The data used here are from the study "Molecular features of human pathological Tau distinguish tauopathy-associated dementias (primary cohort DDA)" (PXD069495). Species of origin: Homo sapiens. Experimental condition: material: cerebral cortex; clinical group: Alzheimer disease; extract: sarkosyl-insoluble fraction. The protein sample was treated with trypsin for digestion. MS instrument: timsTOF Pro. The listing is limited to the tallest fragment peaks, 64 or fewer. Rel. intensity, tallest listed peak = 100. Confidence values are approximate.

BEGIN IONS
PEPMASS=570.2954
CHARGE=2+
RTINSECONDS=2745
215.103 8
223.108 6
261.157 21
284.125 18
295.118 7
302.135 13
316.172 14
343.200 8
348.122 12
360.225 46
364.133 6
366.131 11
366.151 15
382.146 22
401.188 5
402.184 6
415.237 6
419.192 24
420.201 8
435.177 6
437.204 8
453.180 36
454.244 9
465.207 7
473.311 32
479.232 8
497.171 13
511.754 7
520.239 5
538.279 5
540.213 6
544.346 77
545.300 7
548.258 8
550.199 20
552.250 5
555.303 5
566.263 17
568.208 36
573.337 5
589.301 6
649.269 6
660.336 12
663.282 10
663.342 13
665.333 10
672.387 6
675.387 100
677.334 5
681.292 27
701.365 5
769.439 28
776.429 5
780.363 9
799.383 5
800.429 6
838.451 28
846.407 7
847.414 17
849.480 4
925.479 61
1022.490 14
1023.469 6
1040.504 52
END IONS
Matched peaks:
- y(6), 675.387
- y(5), 544.346
- y(8), 925.479
- y(9), 1040.504
- y(3), 360.225
- int. SYMA, 453.180
- y(4), 473.311
- y(7), 838.451
- int. SYM, 382.146
- y(2), 261.157
- b(3)-H2O, 284.125
- int. YMA, 366.151
- y(9)-H2O, 1022.490
- int. MAI, 316.172
- b(3), 302.135
- int. DSYM, 497.171
- int. DSY-H2O, 348.122
- int. DSY, 366.131
- b(7), 780.363
- y(8)-H2O^2, 454.244
- y(3)-NH3, 343.200
- int. YMAI, 479.232
- b(2), 215.103
- y(9)-H2O^2, 511.754
- b(6)-H2O, 649.269
- int. MAIV, 415.237
- int. SYM-H2O, 364.133
Match: VDSYMAIVNK
Confidence: secure
Formula: C50H82N12O16S
Explained intensity: 64%
Bonds covered: 8 of 9
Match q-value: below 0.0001
Termini: one end was not made by the enzyme